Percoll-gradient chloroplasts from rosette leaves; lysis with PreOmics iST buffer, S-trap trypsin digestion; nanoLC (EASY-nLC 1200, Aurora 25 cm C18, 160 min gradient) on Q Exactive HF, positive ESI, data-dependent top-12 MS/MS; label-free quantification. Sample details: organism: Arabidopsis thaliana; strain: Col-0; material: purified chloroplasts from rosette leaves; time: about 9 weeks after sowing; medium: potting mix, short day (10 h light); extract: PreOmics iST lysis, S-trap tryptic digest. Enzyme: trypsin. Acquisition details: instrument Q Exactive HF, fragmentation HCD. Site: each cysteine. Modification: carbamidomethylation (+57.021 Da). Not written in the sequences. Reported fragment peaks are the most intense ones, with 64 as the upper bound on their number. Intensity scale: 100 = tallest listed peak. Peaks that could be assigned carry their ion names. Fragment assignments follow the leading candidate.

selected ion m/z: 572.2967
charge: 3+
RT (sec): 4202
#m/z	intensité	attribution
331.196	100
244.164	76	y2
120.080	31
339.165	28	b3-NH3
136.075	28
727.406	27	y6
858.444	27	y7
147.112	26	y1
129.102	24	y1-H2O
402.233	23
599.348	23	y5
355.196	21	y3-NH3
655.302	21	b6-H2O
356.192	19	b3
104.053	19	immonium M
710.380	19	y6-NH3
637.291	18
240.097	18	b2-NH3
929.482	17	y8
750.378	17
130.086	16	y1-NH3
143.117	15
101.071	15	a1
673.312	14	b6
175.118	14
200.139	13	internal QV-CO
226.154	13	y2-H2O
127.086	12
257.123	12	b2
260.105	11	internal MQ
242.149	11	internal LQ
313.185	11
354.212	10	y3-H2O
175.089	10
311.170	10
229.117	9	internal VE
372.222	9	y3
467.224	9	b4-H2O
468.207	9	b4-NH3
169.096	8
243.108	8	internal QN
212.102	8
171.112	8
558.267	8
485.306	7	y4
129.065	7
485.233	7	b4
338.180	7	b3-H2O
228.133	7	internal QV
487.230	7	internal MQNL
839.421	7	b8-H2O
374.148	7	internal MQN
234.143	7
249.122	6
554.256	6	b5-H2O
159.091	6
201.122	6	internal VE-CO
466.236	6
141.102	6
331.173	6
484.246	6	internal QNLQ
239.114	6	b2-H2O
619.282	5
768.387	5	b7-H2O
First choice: QQVESTLAMQNLQPK
Reliability: 0.99
Next best: n/a
Mods: none
Formula: C72H123N21O25S
Calculated monoisotopic mass: 1713.8720 Da
Mass error: -2.2 ppm
Bonds covered: 12 of 14
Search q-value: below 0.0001